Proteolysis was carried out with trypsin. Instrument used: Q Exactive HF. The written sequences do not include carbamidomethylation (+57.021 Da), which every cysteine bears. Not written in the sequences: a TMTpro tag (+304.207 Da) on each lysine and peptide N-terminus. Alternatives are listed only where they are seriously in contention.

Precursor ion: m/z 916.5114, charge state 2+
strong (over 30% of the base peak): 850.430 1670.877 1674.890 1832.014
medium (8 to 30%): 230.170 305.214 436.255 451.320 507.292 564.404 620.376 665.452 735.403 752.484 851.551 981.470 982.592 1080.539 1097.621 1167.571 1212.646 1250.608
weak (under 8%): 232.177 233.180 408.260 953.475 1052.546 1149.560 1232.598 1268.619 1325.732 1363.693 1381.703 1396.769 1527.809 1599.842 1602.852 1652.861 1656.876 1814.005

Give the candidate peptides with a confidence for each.
MALDDMVSTLK, probability 99%

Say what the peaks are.
1832.014 precursor | 850.430 b5 | 752.484 y4 | 1080.539 b7 | 451.320 y1 | 981.470 b6 | 436.255 b1 | 735.403 b4 | 507.292 b2 | 982.592 y6 | 564.404 y2 | 1097.621 y7 | 1250.608 b9-H2O | 665.452 y3 | 620.376 b3 | 1167.571 b8 | 851.551 y5 | 305.214 cleaved tag | 1212.646 y8 | 1396.769 y10 | 1363.693 b10-H2O | 1268.619 b9 | 408.260 a1 | 1325.732 y9 | 1381.703 b10 | 1149.560 b8-H2O | 1052.546 a7 | 953.475 a6

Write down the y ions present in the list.
y1, y2, y3, y4, y5, y6, y7, y8, y9 and y10.